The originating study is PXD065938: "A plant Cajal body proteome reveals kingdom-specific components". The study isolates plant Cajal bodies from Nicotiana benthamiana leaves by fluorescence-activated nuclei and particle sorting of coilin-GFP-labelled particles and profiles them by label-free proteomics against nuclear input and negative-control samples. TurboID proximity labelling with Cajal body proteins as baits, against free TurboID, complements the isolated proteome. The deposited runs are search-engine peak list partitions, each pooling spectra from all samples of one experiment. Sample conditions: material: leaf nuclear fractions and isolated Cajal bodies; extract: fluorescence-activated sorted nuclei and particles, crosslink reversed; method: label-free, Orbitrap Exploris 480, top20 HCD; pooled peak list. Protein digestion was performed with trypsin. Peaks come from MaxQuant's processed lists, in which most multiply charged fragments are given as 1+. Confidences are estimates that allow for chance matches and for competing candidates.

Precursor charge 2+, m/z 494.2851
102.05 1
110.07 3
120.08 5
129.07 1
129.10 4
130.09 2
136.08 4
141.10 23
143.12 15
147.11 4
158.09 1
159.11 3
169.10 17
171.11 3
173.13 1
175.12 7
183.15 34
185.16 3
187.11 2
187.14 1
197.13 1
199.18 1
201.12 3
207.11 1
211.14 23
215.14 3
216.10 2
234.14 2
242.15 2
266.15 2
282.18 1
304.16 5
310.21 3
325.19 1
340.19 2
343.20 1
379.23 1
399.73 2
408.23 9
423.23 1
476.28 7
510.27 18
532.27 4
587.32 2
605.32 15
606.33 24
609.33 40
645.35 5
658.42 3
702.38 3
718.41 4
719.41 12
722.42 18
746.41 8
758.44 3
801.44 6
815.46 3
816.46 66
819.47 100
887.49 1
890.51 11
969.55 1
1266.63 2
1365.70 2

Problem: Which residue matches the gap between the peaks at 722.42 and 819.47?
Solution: A residue mass of 97.05, that of proline (P), matches the observed gap of 97.05.

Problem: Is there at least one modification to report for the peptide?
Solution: Nope.

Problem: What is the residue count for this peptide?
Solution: Residues: 9.

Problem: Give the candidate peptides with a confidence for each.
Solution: PAPLVSTFR - secure, 99%

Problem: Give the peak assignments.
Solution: F immonium 120.08, a2+ 141.10, y1-NH3+ 158.09, internal VS-CO 159.11, b2+ 169.10, y1+ 175.12, internal PL-CO 183.15, internal VS 187.11, internal PL 211.14, b3+ 266.15, internal APL 282.18, internal PLV 310.21, b4+ 379.23, y3+ 423.23, y4+ 510.27, y5+ 609.33, y6+ 722.42, y7+ 819.47, y8+ 890.51